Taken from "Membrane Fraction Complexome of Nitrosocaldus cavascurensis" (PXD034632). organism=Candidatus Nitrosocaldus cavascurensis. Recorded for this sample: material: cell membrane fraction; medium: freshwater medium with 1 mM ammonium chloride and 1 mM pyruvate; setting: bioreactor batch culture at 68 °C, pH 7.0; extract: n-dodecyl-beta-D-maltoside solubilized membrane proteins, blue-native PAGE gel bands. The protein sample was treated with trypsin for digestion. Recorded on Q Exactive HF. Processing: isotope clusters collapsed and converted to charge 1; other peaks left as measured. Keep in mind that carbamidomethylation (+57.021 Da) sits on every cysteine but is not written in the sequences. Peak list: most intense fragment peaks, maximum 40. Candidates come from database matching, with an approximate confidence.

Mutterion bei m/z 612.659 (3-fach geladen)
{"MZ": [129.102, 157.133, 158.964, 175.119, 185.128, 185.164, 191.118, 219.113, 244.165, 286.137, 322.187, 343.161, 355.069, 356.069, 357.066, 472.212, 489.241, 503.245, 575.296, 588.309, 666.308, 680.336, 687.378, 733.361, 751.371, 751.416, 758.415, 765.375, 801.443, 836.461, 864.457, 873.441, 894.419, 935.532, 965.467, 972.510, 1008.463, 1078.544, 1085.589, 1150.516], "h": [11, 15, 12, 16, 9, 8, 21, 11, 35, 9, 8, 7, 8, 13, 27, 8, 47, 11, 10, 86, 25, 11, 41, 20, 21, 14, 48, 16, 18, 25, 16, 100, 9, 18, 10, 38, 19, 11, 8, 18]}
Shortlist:
1) LAHDDKAIVDAVVNAER [99%]
PTMs: none | Intensity explained: 65% | Backbone bonds with an ion: 12 of 16 | From protein: Exosortase/archaeosortase family protein (NCAV_0569, A0A2K5AQ47) | Residues the ladder does not order: L1-A2, D5-K6, N14-E16
Fragment ions: y8 = 873.441, y5 = 588.309, y7 = 758.415, y4 = 489.241, y6 = 687.378, y9 = 972.510, a8 = 836.461, b7 = 751.371, b7-H2O = 733.361, y1 = 175.119, b8 = 864.457, a2 = 157.133, b6 = 680.336, b10 = 1078.544, b4 2+ = 219.113, b11 2+ = 575.296, b2 = 185.128, internal VDA = 286.137, b3 = 322.187, y10 = 1085.589, y4-NH3 = 472.212